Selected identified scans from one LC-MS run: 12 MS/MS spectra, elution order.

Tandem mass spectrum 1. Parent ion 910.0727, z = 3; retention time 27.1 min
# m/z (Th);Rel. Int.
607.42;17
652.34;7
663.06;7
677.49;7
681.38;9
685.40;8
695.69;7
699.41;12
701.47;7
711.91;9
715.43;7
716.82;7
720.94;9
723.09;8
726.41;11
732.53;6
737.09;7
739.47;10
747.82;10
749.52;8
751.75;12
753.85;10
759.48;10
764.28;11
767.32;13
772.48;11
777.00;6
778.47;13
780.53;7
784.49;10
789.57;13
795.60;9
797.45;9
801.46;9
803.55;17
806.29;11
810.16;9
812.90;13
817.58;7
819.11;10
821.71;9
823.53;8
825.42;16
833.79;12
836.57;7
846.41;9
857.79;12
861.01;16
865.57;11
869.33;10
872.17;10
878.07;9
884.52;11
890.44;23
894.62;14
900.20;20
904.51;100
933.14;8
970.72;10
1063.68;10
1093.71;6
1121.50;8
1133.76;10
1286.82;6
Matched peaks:
y14 2+ 677.49
y20 2+ 970.72
y22 2+ +GE 1063.68
b15 2+ 716.82
b23 2+ 1133.76
y8-H2O 767.32
parent-H2O 3+ 904.51
Best candidate: SGQSSRGERQGSSAGSSSSYGQHGSGSR
Confidence in the match: 90%
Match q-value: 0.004; From protein: Hornerin (HRNR, Q86YZ3); Organism: Homo sapiens; Measured neutral mass: 2727.196 Da

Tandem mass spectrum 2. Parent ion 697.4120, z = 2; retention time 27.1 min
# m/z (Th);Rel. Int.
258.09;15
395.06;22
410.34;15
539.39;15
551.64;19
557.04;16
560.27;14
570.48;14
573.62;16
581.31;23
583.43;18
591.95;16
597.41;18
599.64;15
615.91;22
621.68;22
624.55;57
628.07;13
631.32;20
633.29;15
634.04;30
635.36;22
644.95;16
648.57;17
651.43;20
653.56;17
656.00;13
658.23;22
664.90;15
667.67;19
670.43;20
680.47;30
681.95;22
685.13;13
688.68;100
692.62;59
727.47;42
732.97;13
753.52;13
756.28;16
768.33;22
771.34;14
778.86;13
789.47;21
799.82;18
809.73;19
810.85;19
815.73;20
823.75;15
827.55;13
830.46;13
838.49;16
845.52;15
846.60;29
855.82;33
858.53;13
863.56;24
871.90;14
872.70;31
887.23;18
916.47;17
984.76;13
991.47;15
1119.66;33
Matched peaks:
y6 727.47
y7 +K 855.82
y8 +E 984.76
y9 2+ +Q 557.04
b4 410.34
b5 +E 539.39
b8 +KPV 863.56
b9 +K 991.47
b10 +K 1119.66
b11 2+ +Q 624.55
b8-H2O 845.52
b8-NH3 846.60
parent-H2O 2+ 688.68
Best candidate: (-17.03)-QAVQEKPVKKQK
Confidence in the match: 99%
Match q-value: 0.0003; From protein: Activated RNA polymerase II transcriptional coactivator p15 (SUB1, A0A6J0UU21); Organism: Pogona vitticeps; Measured neutral mass: 1392.809 Da

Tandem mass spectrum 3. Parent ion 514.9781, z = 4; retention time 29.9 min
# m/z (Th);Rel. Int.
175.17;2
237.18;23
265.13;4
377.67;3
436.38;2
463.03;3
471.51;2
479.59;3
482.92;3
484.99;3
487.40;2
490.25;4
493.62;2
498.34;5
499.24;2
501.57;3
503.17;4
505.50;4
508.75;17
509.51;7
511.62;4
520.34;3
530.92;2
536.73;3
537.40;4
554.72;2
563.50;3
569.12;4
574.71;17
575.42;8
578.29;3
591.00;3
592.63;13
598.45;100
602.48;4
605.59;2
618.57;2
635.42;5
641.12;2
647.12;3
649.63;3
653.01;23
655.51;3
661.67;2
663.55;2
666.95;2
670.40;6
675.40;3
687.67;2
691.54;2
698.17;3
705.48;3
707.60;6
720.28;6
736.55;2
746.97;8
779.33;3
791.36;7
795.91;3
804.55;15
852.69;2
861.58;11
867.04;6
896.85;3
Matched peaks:
y1 +R 175.17
y5 720.28
y6 +A 791.36
y9 2+ +RQK 602.48
y10 2+ +E 666.95
y11 2+ +C(+57.02) 746.97
y12 2+ +D 804.55
y13 2+ +N 861.58
y13 3+ 574.71
y14 3+ +A 598.45
y15 3+ +Y 653.01
b2 +TY 265.13
a2 237.18
y14-H2O 3+ or y14-NH3 3+ 592.63
Best candidate: TYANDC(+57.02)ERQKAEC(+57.02)QQR
Confidence in the match: 99%
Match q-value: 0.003; From protein: Agrin (AGRN, A0A6J0SNG6); Organism: Pogona vitticeps; Measured neutral mass: 2055.883 Da

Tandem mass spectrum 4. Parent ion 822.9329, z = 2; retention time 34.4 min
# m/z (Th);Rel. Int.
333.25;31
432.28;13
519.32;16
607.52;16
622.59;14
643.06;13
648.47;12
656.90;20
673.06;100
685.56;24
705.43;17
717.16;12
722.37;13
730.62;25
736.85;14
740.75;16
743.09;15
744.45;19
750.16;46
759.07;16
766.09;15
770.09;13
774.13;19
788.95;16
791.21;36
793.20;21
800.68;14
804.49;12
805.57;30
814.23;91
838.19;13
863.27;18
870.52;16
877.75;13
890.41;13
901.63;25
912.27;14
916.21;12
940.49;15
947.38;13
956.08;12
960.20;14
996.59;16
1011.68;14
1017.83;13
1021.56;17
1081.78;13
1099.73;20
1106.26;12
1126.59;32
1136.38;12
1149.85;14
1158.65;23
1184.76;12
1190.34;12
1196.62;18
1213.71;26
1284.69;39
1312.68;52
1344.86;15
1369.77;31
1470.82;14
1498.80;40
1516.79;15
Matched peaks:
y3 +GEK 333.25
y4 +V 432.28
y5 +S 519.32
y7 +SV 705.43
y8 +V 804.49
y9 +P 901.63
y11 +TR 1158.65
y13 +GE 1344.86
y13 2+ 673.06
y14 2+ +D 730.62
b7 744.45
b9 +PV 940.49
b11 +SV 1126.59
b12 +S 1213.71
b12 2+ 607.52
b13 +V 1312.68
b14 +G 1369.77
b14 2+ 685.56
b15 +E 1498.80
b15 2+ 750.16
b12-NH3 1196.62
a15 1470.82
parent-H2O 2+ 814.23
Best candidate: GKDGETRPVSVSVGEK
Confidence in the match: 99%
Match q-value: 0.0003; From protein: 10 kDa heat shock protein, mitochondrial (HSPE1, A0A6J0TQY0); Organism: Pogona vitticeps; Measured neutral mass: 1643.851 Da

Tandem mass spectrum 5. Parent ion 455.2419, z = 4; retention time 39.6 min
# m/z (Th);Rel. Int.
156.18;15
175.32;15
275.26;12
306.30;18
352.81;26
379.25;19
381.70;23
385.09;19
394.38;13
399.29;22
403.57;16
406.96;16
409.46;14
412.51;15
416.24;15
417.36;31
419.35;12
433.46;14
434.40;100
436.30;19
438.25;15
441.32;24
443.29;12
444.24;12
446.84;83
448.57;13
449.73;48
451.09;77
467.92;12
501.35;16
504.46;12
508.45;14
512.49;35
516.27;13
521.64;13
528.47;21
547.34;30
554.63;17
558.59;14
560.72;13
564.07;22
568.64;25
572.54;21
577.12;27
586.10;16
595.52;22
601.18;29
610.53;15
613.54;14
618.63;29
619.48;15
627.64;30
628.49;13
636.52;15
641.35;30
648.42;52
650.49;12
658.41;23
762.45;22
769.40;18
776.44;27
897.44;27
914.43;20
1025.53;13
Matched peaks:
y1 +R 175.32
y2 +M 306.30
y3 +Q 434.40
y4 +I 547.34
y5 +T 648.42
y6 +Q 776.44
b3 +QMR 416.24
b5 +LE 658.41
b7 +QQ 914.43
b9 2+ +KQ 586.10
b5-NH3 641.35
b6-NH3 769.40
b10-H2O 2+ 627.64
a4 501.35
b10 2+ or y10-H2O 2+ 636.52
parent-H2O 4+ 451.09
Best candidate: QMRLEQQKQTIQMR
Confidence in the match: 99%
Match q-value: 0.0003; From protein: Hepatocyte growth factor-regulated tyrosine kinase substrate (HGS, A0A6J0VAB6); Organism: Pogona vitticeps; Measured neutral mass: 1816.938 Da

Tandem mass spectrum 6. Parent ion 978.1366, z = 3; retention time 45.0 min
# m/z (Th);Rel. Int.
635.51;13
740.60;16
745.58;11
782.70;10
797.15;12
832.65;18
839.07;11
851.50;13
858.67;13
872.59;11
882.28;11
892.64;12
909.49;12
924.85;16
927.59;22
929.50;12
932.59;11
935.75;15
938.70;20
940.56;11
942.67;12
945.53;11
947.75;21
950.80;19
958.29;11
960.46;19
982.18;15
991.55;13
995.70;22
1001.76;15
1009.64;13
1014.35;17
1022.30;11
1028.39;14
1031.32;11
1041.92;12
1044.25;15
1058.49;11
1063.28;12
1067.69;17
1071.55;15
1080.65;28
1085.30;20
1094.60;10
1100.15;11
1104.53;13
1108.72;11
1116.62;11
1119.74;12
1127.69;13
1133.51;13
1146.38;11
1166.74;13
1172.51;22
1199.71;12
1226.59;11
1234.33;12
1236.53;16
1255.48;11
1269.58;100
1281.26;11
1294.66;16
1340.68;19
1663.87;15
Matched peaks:
y9 851.50
y12 +SFS 1172.51
y13 +P 1269.58
y13 2+ 635.51
y14 +A 1340.68
b9 995.70
b14 2+ 740.60
b15 2+ +L 797.15
b16 +A 1663.87
b16 2+ 832.65
b20 2+ 1041.92
b12-H2O 1236.53
b22-H2O 2+ 1119.74
b21 2+ or y11 1085.30
Best candidate: SSPKEELHSATSPQLAPSFSSSSSSSGPR
Confidence in the match: 90%
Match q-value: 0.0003; From protein: Signal-induced proliferation-associated 1-like protein 1 (SIPA1L1, A0A6J0TD81); Organism: Pogona vitticeps; Measured neutral mass: 2931.388 Da

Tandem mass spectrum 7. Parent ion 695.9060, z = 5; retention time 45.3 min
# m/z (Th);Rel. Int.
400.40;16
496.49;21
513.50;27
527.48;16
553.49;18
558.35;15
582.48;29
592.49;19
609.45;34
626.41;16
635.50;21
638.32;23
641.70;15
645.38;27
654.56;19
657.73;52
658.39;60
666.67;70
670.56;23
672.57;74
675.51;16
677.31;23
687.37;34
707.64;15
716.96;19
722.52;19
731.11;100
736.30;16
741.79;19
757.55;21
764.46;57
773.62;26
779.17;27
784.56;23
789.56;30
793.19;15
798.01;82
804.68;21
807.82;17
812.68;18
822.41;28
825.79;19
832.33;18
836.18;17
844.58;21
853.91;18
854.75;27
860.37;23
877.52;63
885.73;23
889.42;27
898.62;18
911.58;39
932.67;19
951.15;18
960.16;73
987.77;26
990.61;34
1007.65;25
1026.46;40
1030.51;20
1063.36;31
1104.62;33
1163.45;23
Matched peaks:
y7 889.42
y8 +H 1026.46
y9 +H 1163.45
y9 2+ 582.48
y10 2+ +W 675.51
y12 2+ +DL 789.56
y14 2+ +DE 911.58
y15 2+ +P 960.16
b4 400.40
b6 +HT 638.32
b9 2+ +YHD 527.48
b12 2+ +YDE 731.11
b15 2+ +PPD 885.73
b17 2+ +ED 1007.65
Best candidate: ASIKHTYHDYDEPPDEDLWHHDDYSHPR
Confidence in the match: 99%
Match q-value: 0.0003; From protein: Protein bassoon isoform X1 (BSN, A0ABM5FKL8); Organism: Pogona vitticeps; Measured neutral mass: 3474.494 Da

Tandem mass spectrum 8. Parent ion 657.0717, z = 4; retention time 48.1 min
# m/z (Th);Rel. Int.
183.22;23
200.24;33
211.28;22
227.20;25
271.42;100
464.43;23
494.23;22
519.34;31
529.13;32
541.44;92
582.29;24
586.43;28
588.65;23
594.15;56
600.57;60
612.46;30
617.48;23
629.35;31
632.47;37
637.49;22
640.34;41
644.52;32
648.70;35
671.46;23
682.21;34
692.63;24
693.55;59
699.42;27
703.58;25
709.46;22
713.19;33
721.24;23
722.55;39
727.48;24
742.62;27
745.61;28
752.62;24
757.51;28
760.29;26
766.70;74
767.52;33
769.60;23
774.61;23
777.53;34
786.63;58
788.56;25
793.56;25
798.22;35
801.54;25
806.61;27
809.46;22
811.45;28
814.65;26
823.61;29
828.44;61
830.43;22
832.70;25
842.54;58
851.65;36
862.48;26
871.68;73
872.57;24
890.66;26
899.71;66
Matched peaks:
y4 541.44
y7 +ASD 814.65
y8 2+ +L 464.43
y13 2+ 786.63
y15 2+ +PE 899.71
y19 3+ 766.70
b2 +AK 200.24
b5 +EQE 586.43
b6 +L 699.42
b7 +E 828.44
b12 2+ 721.24
b2-NH3 183.22
b7-NH3 811.45
a6 671.46
Best candidate: AKEQELEPEEQEEELASDPRLR
Confidence in the match: 99%
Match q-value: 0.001; From protein: Microfibrillar-associated protein 1 (MFAP1, A0ABM5EXS1); Organism: Pogona vitticeps; Measured neutral mass: 2624.258 Da

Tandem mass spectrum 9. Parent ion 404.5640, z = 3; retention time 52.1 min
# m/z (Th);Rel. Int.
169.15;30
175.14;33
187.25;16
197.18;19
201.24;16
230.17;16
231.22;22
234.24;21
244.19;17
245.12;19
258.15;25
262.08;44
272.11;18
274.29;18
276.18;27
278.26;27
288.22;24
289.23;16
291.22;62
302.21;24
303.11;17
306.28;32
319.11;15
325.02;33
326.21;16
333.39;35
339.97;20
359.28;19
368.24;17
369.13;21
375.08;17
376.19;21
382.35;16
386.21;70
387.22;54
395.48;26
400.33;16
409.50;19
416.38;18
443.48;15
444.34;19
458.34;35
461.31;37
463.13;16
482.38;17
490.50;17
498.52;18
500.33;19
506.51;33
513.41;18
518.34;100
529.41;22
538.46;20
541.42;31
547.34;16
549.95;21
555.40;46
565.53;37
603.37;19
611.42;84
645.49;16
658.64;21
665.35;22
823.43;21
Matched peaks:
y2 +SK 234.24
y3 +G 291.22
y5 +GI 461.31
y6 +G 518.34
y7 +F 665.35
y7 2+ 333.39
y9 +GT 823.43
y11 2+ +KF 549.95
b5 547.34
b7 2+ +FG 376.19
b5-H2O 529.41
b5 2+ or y3-NH3 274.29
Best candidate: LKFGTFGGIGSK
Confidence in the match: 99%
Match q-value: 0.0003; From protein: Neuroblast differentiation-associated protein AHNAK (AHNAK, A0ABM5F573); Organism: Pogona vitticeps; Measured neutral mass: 1210.670 Da

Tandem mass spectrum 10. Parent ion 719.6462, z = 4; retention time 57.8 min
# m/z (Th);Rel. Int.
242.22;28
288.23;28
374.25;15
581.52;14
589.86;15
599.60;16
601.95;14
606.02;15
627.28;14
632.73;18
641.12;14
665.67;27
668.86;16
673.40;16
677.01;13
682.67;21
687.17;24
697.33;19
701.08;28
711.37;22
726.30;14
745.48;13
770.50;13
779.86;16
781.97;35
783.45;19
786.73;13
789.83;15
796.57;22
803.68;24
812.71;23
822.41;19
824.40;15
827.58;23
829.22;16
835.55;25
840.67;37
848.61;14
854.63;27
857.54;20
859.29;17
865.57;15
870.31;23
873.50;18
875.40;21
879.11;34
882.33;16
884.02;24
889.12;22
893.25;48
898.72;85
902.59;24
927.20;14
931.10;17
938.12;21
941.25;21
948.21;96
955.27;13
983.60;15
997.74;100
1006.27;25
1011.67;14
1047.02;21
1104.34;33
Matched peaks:
y2 +LR 288.23
y15 2+ 812.71
y16 2+ +D 870.31
y17 2+ +G 898.72
y18 2+ +V 948.21
y19 2+ +V 997.74
y20 2+ +V 1047.02
y21 2+ +N 1104.34
y25 3+ 879.11
b2 +IQ 242.22
b7 783.45
b8 +V 882.33
Best candidate: IQINAENVVVGDLVEVKGGDRVPADLR
Confidence in the match: 90%
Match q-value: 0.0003; From protein: Sodium/potassium-transporting ATPase subunit alpha (LOC110081459, A0ABM5F4D5); Organism: Pogona vitticeps; Measured neutral mass: 2874.556 Da

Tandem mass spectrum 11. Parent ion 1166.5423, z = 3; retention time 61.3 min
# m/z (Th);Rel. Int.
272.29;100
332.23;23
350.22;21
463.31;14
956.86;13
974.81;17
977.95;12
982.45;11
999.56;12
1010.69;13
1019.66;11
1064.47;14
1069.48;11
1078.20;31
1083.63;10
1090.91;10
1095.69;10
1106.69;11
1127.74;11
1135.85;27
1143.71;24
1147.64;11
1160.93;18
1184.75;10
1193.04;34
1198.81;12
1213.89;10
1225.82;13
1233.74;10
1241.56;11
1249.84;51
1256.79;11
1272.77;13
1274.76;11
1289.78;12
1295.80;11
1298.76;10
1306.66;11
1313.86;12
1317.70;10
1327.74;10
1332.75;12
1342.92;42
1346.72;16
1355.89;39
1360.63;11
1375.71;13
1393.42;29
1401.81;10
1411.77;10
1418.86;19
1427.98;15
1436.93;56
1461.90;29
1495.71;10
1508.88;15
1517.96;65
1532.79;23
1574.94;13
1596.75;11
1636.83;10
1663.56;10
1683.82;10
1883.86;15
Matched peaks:
y2 +PR 272.29
y20 2+ 977.95
y22 2+ +SL 1078.20
y23 2+ +D 1135.85
y24 2+ +D 1193.04
y25 2+ +L 1249.84
y26 2+ +W 1342.92
y27 2+ +T 1393.42
y28 2+ +S 1436.93
y29 2+ +Y 1517.96
y30 2+ +I 1574.94
b3 +DSF 350.22
b4 +I 463.31
y12-H2O 1272.77
y28-H2O 2+ 1427.98
b3-H2O 332.23
b8-H2O 982.45
b21-H2O 2+ or b9-H2O 1095.69
parent-H2O 3+ 1160.93
Best candidate: DSFIYSTWLDDSLSTTSGGSSPGPSRSPQPDPR
Confidence in the match: 90%
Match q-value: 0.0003; From protein: Rap1 GTPase-activating protein 1 isoform X1 (RAP1GAP, A0ABM5EK50); Organism: Pogona vitticeps; Measured neutral mass: 3496.605 Da

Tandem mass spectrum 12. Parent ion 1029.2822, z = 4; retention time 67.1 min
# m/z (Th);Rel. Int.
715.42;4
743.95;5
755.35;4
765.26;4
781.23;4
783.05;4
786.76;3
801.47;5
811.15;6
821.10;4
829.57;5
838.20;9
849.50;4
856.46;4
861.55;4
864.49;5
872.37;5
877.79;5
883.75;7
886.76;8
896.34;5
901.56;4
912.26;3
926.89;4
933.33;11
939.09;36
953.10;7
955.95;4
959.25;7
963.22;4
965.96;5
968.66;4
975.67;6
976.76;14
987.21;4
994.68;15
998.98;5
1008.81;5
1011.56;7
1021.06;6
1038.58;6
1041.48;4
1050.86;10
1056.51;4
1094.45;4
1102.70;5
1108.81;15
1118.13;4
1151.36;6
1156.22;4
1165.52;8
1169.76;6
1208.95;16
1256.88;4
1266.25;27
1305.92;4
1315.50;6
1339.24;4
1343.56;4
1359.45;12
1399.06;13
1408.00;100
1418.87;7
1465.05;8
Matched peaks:
y7 861.55
y9 +LK 1102.70
y12 +SND 1418.87
y18 2+ 994.68
y19 2+ +L 1050.86
y20 2+ +D 1108.81
y21 2+ +L 1165.52
y23 2+ +DS 1266.25
y25 2+ +SV 1359.45
y26 2+ +P 1408.00
y26 3+ 939.09
y27 3+ +L 976.76
y22 2+ or b35 3+ 1208.95
y26-H2O 2+ or y26-NH3 2+ 1399.06
Best candidate: SYTTTTSSASSLLPSVDSLDLSQVAAISNDLKTIRSQEK
Confidence in the match: 90%
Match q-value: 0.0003; From protein: Neurofilament light polypeptide (NEFL, A0ABM5EP57); Organism: Pogona vitticeps; Measured neutral mass: 4113.100 Da

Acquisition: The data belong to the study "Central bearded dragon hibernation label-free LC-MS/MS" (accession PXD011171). Sample from Pogona vitticeps. Protease: trypsin. Instrument used: Orbitrap Fusion Lumos. Fragment m/z values are accurate only to about 0.5.